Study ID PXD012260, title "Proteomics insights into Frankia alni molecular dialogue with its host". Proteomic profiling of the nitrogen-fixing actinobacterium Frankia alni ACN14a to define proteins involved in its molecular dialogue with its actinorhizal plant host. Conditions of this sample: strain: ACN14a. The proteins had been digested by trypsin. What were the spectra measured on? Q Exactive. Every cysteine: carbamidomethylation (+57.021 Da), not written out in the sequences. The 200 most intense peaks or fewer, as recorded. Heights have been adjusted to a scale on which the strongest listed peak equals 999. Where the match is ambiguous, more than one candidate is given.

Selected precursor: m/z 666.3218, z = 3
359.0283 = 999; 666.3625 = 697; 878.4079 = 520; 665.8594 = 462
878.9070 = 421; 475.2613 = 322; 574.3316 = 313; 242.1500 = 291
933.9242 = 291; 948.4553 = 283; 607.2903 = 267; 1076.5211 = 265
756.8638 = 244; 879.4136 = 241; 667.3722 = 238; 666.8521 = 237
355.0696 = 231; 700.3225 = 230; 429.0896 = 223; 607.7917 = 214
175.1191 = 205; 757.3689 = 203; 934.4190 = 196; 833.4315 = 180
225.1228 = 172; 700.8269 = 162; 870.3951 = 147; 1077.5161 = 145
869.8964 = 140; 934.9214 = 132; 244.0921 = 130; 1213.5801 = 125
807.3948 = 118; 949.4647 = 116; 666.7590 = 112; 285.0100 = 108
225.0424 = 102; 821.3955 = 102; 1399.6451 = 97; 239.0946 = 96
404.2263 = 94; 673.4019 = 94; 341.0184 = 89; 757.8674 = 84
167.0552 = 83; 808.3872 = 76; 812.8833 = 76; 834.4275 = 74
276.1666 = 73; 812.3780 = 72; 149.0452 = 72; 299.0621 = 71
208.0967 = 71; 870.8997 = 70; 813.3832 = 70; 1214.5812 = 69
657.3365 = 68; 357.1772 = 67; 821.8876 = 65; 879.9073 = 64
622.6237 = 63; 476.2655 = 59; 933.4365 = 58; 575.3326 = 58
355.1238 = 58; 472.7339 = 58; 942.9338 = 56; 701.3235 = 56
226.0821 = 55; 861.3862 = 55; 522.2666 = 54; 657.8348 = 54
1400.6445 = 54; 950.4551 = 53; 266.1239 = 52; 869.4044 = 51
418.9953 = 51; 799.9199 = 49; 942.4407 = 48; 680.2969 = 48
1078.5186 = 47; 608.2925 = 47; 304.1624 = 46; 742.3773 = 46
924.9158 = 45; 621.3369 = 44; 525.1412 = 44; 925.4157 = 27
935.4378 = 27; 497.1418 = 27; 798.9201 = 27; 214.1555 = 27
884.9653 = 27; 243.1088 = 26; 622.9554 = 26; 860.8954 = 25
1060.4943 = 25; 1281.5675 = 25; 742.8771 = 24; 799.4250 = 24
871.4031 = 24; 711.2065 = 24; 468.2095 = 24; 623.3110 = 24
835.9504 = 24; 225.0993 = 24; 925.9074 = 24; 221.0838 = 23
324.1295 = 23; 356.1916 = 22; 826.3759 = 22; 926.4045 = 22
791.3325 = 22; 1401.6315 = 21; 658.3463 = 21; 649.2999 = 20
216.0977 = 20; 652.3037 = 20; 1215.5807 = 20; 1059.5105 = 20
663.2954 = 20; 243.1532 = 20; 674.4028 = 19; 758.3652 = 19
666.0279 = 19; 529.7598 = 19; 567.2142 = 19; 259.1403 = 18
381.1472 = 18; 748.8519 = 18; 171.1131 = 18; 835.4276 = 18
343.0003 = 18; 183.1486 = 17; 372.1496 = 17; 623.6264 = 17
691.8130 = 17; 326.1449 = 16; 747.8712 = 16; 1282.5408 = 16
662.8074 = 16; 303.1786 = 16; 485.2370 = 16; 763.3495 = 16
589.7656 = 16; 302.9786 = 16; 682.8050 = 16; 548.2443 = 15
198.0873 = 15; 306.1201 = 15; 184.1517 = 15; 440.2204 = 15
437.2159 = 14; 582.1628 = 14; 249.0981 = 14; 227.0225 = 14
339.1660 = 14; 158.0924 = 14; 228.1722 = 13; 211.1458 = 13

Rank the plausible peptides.
IQNELGEHQDCVVAQTR [0.99]

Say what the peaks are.
878.4079 y15 2+
878.9070 y15 2+ isotope
475.2613 y4
574.3316 y5
242.1500 b2
933.9242 y16-NH3 2+
948.4553 y8
607.2903 y10 2+
1076.5211 y9
756.8638 y13 2+
879.4136 y15 2+ 2nd isotope
700.3225 y12 2+
607.7917 y10 2+ isotope
175.1191 y1
757.3689 y13 2+ isotope
934.4190 y16-NH3 2+ isotope
833.4315 y7
225.1228 b2-NH3
700.8269 y12 2+ isotope
870.3951 y15-NH3 2+ isotope
1077.5161 y9 isotope
869.8964 y15-NH3 2+
934.9214 y16-NH3 2+ 2nd isotope
244.0921 internal NE
1213.5801 y10
949.4647 y8 isotope
821.3955 y14 2+
1399.6451 y12
404.2263 y3
673.4019 y6
757.8674 y13 2+ 2nd isotope
812.8833 y14-H2O 2+ isotope
834.4275 y7 isotope
276.1666 y2
812.3780 y14-H2O 2+
870.8997 y15-NH3 2+ 2nd isotope
813.3832 y14-H2O 2+ 2nd isotope
1214.5812 y10 isotope
357.1772 internal NEL
879.9073 y15 2+ 3rd isotope
476.2655 y4 isotope
933.4365 y16-H2O 2+
575.3326 y5 isotope
942.9338 y16 2+ isotope
701.3235 y12 2+ 2nd isotope
226.0821 internal NE-H2O
1400.6445 y12 isotope
266.1239 internal HQ
869.4044 y15-H2O 2+
942.4407 y16 2+
1078.5186 y9 2nd isotope
608.2925 y10 2+ 2nd isotope
214.1555 a2
243.1088 internal QN
871.4031 y15-NH3 2+ 3rd isotope
468.2095 b4-NH3
324.1295 internal GEH
356.1916 b3
216.0977 internal NE-CO
1215.5807 y10 2nd isotope
663.2954 y11-NH3 2+
243.1532 b2 isotope
674.4028 y6 isotope
758.3652 y13 2+ 3rd isotope
529.7598 y9-H2O 2+
259.1403 y2-NH3
171.1131 internal LG
835.4276 y7 2nd isotope
372.1496 internal QNE
691.8130 y12-NH3 2+
747.8712 y13-H2O 2+
662.8074 y11-H2O 2+
485.2370 b4
306.1201 internal GEH-H2O
437.2159 internal LGEH
339.1660 b3-NH3
158.0924 y1-NH3